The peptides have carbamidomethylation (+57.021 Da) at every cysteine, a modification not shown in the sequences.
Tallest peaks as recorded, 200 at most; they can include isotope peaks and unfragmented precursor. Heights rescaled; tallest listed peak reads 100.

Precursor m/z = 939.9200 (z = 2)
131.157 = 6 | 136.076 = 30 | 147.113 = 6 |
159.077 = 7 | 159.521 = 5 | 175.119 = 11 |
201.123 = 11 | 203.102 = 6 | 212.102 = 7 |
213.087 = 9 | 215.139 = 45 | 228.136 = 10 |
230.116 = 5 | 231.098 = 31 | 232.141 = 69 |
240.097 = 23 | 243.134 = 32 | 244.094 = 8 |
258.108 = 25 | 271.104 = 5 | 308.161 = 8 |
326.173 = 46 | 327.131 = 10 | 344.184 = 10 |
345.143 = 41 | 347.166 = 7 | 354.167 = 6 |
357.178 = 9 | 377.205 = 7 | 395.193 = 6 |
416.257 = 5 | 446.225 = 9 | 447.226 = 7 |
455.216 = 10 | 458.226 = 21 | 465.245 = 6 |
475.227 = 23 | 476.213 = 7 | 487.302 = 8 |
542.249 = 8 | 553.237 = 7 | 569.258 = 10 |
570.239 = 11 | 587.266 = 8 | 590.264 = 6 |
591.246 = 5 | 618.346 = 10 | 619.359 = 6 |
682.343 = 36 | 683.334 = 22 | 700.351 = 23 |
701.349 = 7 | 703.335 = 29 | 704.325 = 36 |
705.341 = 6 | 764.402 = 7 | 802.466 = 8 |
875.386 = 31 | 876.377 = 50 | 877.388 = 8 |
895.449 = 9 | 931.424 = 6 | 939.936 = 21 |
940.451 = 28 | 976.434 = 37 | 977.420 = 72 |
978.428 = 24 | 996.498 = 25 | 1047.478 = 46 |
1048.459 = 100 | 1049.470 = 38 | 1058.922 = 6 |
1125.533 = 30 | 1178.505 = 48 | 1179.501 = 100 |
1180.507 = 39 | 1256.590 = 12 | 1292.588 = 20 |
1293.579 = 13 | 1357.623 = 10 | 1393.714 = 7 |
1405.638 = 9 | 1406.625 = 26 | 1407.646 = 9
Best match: EITENLMATGDLDQ[Deamidated]DGR
Probability correct: 99%
Molecular formula: C75H123N21O33S
Theoretical neutral mass: 1877.8313 Da
Precursor mass error: -3.1 ppm
Share of listed intensity explained: 64%
Protein's organism: Homo sapiens
Precursor neutral mass: 1877.825 Da
Assigned peaks: 175.12 y(1) +R, 232.14 y(2) +G, 347.17 y(3) +D, 476.21 y(4) +Q[Deamidated], 591.25 y(5) +D, 704.33 y(6) +L, 876.38 y(8) +GD, 977.42 y(9) +T, 1048.46 y(10) +A, 1179.50 y(11) +M, 590.26 y(11)++, 1292.59 y(12) +L, 1406.63 y(13) +N, 875.39 y(16)++ +ITE, 243.13 b(2) +EI, 344.18 b(3) +T, 587.27 b(5) +EN, 700.35 b(6) +L, 326.17 b(3)-H2O, 455.22 b(4)-H2O, 569.26 b(5)-H2O, 570.24 b(5)-NH3, 682.34 b(6)-H2O, 683.33 b(6)-NH3, 215.14 a(2), 931.42 precursor-NH3++, 159.08 TG internal, 203.10 TE-CO internal, 212.10 ATG-H2O internal, 213.09 TE-H2O internal, 228.14 NL internal, 230.12 ATG internal, 231.10 TE internal, 244.09 EN internal, 327.13 TEN-H2O internal, 345.14 TEN internal, 357.18 ENL internal, 458.23 ITEN internal, 701.35 b(6) isotope, 978.43 y(9) isotope, 1049.47 y(10) isotope, 1180.51 y(11) isotope

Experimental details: The sample is from Homo sapiens. Experimental condition: material: erythroid cells differentiated from umbilical cord blood; fraction: SCX fraction 2; method: label-free, Q Exactive. The digesting enzyme was trypsin. The fragments were produced by HCD.